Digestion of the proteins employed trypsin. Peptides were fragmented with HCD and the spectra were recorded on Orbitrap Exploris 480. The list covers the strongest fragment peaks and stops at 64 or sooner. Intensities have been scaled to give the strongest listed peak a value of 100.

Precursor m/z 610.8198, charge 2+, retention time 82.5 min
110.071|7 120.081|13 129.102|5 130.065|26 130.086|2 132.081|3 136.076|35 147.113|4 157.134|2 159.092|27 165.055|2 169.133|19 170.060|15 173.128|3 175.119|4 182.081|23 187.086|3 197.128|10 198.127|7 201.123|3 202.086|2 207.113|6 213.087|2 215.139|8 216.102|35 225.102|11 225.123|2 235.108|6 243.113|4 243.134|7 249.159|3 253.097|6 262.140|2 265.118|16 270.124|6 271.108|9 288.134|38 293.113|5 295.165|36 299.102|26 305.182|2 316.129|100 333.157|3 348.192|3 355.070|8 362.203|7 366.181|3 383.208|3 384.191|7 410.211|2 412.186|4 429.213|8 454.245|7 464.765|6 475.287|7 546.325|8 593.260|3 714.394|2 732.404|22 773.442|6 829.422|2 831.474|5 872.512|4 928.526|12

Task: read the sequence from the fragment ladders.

The uncharged mass of the precursor at m/z 610.8198 (2+) is 1219.625 Da.

From the C-terminus, the y series, with water plus one proton (19.018) as its origin:
y1 147.113: +128.095 = K
y3 305.182: +158.069 = maybe A + S, or G + T; order not shown
y4 362.203: +57.021 = G
y5 475.287: +113.084 = L/I
y6 546.325: +71.038 = A
y7 732.404: +186.079 = W
y8 831.474: +99.070 = V
y9 928.526: +97.052 = P
Going from the last y ion to the whole peptide (MH+): 292.11 = maybe E + Y; order not shown

That gives [292.11]PVWALG[158.069]K; these steps do not settle the rest. Each L may be isoleucine.

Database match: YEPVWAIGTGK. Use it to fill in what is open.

292.11: YE, 292.106 by calculation
158.069: TG, 158.069 by calculation
The whole peptide comes to 1219.624 Da, against 1219.625 measured.

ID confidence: almost certain
Ions assigned: 136.076 immonium Y | 159.092 immonium W | 732.404 y7 | 265.118 a2 | 928.526 y9 | 546.325 y6 | 362.203 y4 | 475.287 y5 | 454.245 internal PVWA | 464.765 y9^2+ | 129.102 y1-H2O | 831.474 y8 | 293.113 b2 | 147.113 y1 | 383.208 internal PVW | 714.394 y7-H2O | 130.086 y1-NH3 | 305.182 y3